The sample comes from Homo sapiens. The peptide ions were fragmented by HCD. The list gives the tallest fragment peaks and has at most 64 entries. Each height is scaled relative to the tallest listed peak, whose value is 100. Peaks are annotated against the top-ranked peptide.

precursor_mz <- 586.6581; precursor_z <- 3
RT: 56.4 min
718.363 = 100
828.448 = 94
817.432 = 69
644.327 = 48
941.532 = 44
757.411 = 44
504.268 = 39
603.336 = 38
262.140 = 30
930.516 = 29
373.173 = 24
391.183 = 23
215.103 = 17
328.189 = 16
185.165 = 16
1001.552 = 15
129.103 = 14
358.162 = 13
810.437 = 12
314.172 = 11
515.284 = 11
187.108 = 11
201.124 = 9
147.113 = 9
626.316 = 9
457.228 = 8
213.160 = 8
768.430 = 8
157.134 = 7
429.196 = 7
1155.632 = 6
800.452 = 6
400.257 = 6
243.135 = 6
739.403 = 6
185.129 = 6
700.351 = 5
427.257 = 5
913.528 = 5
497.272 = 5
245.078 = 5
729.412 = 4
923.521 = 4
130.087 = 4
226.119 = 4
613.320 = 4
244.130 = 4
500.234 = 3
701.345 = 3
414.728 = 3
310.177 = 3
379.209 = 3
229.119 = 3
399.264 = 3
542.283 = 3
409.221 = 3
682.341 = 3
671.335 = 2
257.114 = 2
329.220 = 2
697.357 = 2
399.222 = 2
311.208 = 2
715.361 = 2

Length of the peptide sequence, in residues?
16 residues in total.

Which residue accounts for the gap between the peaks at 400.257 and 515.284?
Spacing 115.027 -> aspartate (D), residue mass 115.027.

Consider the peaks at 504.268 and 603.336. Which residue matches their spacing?
The two peaks differ by 99.068; this matches valine (V), residue mass 99.068.

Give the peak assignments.
y1 (147.113); y2 (262.140); y3 (391.183); y4 (504.268); y5 (603.336); y6 (718.363); y7 (817.432); y7^2+ (409.221); y8 (930.516); y9 (1001.552); b3 (329.220); b4 (400.257); b5 (515.284); b6 (644.327); b7 (757.411); b7^2+ (379.209); b8 (828.448); b8^2+ (414.728); b9 (941.532); b11 (1155.632); y1-H2O (129.103); y1-NH3 (130.087); y2-H2O (244.130); y3-H2O (373.173); y6-H2O (700.351); b3-H2O (311.208); b5-H2O (497.272); b6-H2O (626.316); b7-H2O (739.403); b8-H2O (810.437); b9-H2O (923.521); a7 (729.412); a8 (800.452); internal-LA-CO (157.134); internal-LA (185.129); internal-LV-CO (185.165); internal-VD-CO (187.108); internal-SL (201.124); internal-LV (213.160); internal-VD (215.103); internal-EL (243.135); internal-DE (245.078); internal-ELA (314.172); internal-LVD (328.189); internal-DEL (358.162); internal-ALVD (399.222); internal-ELAL (427.257); internal-LADE (429.196); internal-DVLE (457.228)

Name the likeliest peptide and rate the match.
KSLADELALVDVLEDK
Estimated confidence: confident

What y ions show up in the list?
y1, y2, y3, y4, y5, y6, y7, y8 and y9.

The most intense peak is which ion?
The ion y6 accounts for m/z 718.363: the last 6 residues (DVLEDK), charge 1+.